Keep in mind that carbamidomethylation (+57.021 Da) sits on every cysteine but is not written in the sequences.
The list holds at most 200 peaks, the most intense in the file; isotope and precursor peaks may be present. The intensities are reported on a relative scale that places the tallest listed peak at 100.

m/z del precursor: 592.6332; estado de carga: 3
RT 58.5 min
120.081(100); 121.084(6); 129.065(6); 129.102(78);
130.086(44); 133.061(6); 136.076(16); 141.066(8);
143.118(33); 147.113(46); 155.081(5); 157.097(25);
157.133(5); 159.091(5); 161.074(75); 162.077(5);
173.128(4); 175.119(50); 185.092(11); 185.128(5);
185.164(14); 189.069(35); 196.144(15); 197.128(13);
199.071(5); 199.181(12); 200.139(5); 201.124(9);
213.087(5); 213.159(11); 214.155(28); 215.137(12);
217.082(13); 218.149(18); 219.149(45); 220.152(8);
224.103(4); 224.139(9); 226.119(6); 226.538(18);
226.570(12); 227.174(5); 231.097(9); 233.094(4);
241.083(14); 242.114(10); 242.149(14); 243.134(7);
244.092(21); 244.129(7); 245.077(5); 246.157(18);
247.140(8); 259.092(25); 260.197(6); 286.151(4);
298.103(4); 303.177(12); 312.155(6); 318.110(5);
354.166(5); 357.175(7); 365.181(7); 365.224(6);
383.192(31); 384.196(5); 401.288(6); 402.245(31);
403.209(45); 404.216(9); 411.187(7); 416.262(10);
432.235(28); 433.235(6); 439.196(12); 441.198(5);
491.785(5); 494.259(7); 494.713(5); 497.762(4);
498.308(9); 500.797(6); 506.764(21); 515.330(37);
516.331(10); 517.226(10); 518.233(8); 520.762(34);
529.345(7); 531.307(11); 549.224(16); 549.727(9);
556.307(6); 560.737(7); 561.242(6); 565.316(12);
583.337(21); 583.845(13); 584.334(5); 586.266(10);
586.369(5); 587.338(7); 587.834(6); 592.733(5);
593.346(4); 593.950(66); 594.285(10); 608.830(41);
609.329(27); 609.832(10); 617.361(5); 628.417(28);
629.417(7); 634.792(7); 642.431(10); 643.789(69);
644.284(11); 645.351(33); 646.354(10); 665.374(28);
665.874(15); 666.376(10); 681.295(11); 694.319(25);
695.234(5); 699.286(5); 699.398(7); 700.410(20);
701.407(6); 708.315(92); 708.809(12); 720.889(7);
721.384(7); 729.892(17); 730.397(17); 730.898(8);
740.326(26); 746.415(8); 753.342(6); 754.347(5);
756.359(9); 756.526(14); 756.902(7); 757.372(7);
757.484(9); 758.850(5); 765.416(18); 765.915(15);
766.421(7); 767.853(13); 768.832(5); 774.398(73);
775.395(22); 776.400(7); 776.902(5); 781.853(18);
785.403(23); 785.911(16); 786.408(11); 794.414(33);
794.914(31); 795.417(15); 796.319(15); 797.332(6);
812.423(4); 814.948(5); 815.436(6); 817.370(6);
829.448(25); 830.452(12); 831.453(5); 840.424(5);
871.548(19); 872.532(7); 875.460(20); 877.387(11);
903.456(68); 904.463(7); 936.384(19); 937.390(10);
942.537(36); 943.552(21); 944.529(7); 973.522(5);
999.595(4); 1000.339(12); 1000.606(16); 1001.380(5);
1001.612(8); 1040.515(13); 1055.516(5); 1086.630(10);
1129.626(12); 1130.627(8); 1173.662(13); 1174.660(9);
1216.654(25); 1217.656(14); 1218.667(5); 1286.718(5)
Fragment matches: 161.074 a2, 162.077 a2 iso1, 175.119 y1, 189.069 b2, 286.151 y2-NH3, 303.177 y2, 318.110 b3, 402.245 y3, 491.785 y8-H2O++, 498.308 y4-NH3, 500.797 y8++, 515.330 y4, 516.331 y4 iso1, 556.307 y9-H2O++, 565.316 y9++, 608.830 y10++, 609.329 y10++ iso1, 609.832 y10++ iso2, 628.417 y5, 629.417 y5 iso1, 665.374 y11++, 665.874 y11++ iso1, 666.376 y11++ iso2, 720.889 y12-H2O++, 721.384 y12-NH3++, 729.892 y12++, 730.397 y12++ iso1, 730.898 y12++ iso2, 785.403 y13-H2O++, 785.911 y13-H2O++ iso1, 786.408 y13-H2O++ iso2, 794.414 y13++, 794.914 y13++ iso1, 795.417 y13++ iso2, 1129.626 y9, 1130.627 y9 iso1, 1216.654 y10, 1217.656 y10 iso1, 1218.667 y10 iso2
Putative peptide: GMEELSEEDKLIVQR - 99%
Modifications: none; Elemental formula: C74H126N20O28S; Calculated mass: 1774.8771 Da; Precursor mass error: +0.4 ppm; Matched intensity: 23%; Cleavages seen: 11 of 14; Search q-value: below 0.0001; Protein: ATP synthase subunit beta (atpD, H9UB85); Location: 385-399; Cleavage: one end was not made by the enzyme; Residues the ladder does not order: G1-M2, E8-K10

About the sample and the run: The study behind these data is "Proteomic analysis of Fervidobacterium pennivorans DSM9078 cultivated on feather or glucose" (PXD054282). The biological source of the sample is Fervidobacterium pennivorans DSM 9078. Sample conditions: strain: DSM 9078; genome: CP003260. Protein cleavage by trypsin. The spectra were recorded on Orbitrap Exploris 480.